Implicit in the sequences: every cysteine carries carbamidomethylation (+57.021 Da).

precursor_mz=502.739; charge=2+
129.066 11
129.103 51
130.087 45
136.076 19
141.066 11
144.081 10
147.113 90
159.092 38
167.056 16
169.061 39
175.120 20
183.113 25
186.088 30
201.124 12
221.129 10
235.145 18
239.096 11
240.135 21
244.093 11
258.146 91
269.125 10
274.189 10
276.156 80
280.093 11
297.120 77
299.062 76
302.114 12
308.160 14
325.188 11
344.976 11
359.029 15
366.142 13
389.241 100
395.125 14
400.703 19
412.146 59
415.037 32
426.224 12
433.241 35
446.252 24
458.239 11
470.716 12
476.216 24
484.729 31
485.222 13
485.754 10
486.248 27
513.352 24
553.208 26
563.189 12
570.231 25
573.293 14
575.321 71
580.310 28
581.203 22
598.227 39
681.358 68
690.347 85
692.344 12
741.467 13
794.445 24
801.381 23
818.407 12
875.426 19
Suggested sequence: EGQN(deam)WLEK, probability 99%
Modifications: deamidation on N4 | Chemical formula: C44H65N11O16 | Monoisotopic mass: 1003.4611 Da | Intensity explained: 53% | Backbone bonds with an ion: 7 of 7 | Precursor neutral mass: 1003.463 Da
What each peak is: 147.113: y1, 276.156: y2, 389.241: y3, 575.321: y4, 690.347: y5, 818.407: y6, 875.426: y7, 129.103: y1-H2O, 130.087: y1-NH3, 258.146: y2-H2O, 801.381: y6-NH3, 400.703: y6-H2O^2+, 169.061: b2-H2O, 297.120: b3-H2O, 412.146: b4-H2O, 598.227: b5-H2O, 186.088: int. GQ, 244.093: int. QN(deam), 302.114: int. N(deam)W, 159.092: imm W

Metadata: Organism(s): Homo sapiens. Digested with trypsin. The fragments were produced by HCD.